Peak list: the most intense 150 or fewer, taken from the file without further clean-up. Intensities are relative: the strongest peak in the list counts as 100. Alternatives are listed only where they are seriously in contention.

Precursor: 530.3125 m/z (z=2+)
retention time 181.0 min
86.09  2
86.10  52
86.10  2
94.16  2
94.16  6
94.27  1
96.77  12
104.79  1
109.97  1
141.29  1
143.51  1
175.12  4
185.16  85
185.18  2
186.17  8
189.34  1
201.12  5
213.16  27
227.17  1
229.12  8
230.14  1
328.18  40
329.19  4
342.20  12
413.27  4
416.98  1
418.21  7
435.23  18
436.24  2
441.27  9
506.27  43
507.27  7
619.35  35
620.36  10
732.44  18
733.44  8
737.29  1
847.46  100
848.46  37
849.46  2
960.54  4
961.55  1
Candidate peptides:
1. VIDLLAPYR: 99%
Calculated monoisotopic mass: 1058.6124 Da; Error: -1.9 ppm; Observed mass: 1058.610 Da; Order not fixed by the main ion series: P7-Y8
Fragment matches: immonium L/I 86.10; y1 175.12; a2 185.16; a2 isotope 186.17; int ID-CO 201.12; b2 213.16; int LL 227.17; int ID 229.12; b3 328.18; b3 isotope 329.19; int IDL 342.20; a4 413.27; y3-NH3 418.21; y3 435.23; y3 isotope 436.24; b4 441.27; y4 506.27; y4 isotope 507.27; y5 619.35; y5 isotope 620.36; y6 732.44; y6 isotope 733.44; y7 847.46; y7 isotope 848.46; y8 960.54; y8 isotope 961.55

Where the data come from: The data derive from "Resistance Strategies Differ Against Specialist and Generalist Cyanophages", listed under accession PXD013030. Digested with trypsin. Mass spectrometer: Q Exactive. Fragmentation method: HCD.